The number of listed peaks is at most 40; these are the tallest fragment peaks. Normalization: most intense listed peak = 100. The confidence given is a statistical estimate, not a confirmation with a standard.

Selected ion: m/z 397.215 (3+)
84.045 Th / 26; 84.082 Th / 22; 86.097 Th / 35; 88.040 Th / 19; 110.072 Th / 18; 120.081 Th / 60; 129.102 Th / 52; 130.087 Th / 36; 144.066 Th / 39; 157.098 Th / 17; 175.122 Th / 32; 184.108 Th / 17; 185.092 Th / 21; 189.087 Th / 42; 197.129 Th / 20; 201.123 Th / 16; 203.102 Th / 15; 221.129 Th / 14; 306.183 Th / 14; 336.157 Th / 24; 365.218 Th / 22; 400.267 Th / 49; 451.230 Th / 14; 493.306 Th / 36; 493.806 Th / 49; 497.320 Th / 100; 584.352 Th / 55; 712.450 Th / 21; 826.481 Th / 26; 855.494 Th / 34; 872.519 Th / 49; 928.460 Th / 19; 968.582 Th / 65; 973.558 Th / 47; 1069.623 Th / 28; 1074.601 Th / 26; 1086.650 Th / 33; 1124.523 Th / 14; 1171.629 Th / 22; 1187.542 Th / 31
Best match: DTFNKSPPKR
P(correct): 99%
Modifications: none
Molecular formula: C52H84N16O16
Calculated monoisotopic mass: 1188.6251 Da
Bond coverage: 8 of 9
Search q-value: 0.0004
From protein: KICSTOR complex protein kaptin (KPTN, Q9Y664)
Residues: 84-93
Species: Homo sapiens
Measured neutral mass: 1188.623 Da
Residues whose order the peaks leave open: P8-K9
What each peak is:
497.320  y4
120.081  Imm-F
584.352  y5
400.267  y3
973.558  y8
189.087  a2
175.122  y1
1074.601  y9
826.481  y7
336.157  a3
84.082  Imm-K-NH3
712.450  y6
88.040  a1

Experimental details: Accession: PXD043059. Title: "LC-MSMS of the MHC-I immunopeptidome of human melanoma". Source species: Homo sapiens. Conditions of this sample: extract: MHC class I immunoprecipitated peptides. No digest: the peptides were measured without adding a protease. The instrument was orbitrap.